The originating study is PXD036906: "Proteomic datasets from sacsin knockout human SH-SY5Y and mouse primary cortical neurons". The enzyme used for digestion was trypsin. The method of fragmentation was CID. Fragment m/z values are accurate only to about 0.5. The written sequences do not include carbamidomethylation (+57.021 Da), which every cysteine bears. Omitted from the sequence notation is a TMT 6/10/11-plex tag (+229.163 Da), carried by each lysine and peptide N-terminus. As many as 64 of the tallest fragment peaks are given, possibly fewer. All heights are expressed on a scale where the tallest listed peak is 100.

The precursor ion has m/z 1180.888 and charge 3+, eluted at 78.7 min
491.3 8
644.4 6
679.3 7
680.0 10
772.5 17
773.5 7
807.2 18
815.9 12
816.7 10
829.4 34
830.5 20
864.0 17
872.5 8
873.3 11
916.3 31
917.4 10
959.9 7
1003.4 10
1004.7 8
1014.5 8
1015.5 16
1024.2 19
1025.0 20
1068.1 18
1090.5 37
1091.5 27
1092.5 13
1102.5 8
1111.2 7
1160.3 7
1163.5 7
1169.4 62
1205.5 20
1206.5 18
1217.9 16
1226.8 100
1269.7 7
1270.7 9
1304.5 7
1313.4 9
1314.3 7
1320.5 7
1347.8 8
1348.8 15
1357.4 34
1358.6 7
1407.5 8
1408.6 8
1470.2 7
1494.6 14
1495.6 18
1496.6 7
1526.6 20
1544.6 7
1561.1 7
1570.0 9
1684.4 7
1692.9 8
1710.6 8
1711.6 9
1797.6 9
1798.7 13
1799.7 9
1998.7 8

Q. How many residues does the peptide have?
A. 31 amino acid residues.

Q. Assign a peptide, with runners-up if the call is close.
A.
1. RQEELENGTAWSLSSESSDDSSSPQLSGTAR, probability 99%

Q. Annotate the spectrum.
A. 491.3 = y5; 679.3 = b10(2+); 772.5 = b11(2+) or b4; 815.9 = b12(2+); 829.4 = y8; 830.5 = y8 M+1; 872.5 = b13(2+); 916.3 = y9; 917.4 = y9 M+1; 959.9 = b15(2+); 1003.4 = y10; 1014.5 = b6; 1024.2 = b16(2+); 1090.5 = y11; 1091.5 = y11 M+1; 1111.2 = b18(2+); 1169.4 = y23-18(2+); 1205.5 = y12; 1206.5 = y12 M+1; 1269.7 = b21(2+); 1313.4 = b22(2+); 1320.5 = y13; 1407.5 = y14; 1408.6 = y14 M+1; 1494.6 = y15; 1526.6 = b11-17; 1710.6 = y17; 1711.6 = y17 M+1; 1797.6 = y18; 1798.7 = y18 M+1

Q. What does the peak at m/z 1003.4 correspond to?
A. m/z 1003.4 is due to y10, that is, the last 10 residues (SSPQLSGTAR), charge 1+.

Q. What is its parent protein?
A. Rho family-interacting cell polarization regulator 1 (Ripor1, Q68FE6), residues 365 to 395.